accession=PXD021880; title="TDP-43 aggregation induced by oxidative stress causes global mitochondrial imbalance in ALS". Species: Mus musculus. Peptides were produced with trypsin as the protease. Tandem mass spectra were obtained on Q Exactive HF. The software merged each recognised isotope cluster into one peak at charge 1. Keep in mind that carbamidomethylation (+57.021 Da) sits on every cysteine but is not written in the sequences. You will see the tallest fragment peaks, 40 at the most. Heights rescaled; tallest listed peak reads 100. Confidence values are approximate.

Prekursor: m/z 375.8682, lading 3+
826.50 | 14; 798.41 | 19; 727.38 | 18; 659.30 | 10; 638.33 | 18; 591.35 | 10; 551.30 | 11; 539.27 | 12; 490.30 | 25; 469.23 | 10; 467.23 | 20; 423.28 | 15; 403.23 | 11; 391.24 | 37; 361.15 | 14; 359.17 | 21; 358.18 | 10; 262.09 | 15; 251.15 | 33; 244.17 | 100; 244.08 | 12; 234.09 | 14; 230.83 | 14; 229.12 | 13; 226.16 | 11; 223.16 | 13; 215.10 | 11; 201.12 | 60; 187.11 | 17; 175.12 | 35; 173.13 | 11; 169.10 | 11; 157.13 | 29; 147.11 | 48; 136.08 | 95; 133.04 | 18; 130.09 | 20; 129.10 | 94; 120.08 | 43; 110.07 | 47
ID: VDLALENHSK, 0.90
PTMs: none
Calculated mass: 1124.5826 Da
Intensity explained: 26%
Bonds covered: 4 of 9
Organism: Mus musculus
Order not fixed by the main ion series: V1-D2, L5-S9
Fragment matches: y1-H2O = 129.10 | y1 = 147.11 | H immonium = 110.07 | y1-NH3 = 130.09 | y7 = 798.41 | y6 = 727.38 | a2 = 187.11 | b2 = 215.10